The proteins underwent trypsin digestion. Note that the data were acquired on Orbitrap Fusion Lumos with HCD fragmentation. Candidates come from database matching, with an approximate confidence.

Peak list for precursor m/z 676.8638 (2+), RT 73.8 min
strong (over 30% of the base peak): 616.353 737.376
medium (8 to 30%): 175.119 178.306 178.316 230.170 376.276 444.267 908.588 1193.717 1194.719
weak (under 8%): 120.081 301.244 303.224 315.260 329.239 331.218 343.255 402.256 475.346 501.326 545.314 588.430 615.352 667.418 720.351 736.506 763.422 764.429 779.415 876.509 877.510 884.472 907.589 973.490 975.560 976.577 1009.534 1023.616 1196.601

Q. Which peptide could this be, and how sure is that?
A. (tmt)-TAVDPGNFFR - near certain

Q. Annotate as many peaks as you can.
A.
- y1, 175.12
- y6, 737.38
- b1, 331.22
- b2, 402.26
- b3, 501.33
- b4, 616.35
- b7, 884.47
- y6-NH3, 720.35
- a1, 303.22
- imm F, 120.08
- tag ion, 230.17
Likely interfering peptide: (tmt)-VDTAFIVK(tmt)/2 at m/z 675.93, with y1 376.28, b2 444.27, y2 475.35, b3 545.31, y3 588.43, b5 763.42, b6 876.51, y6 907.59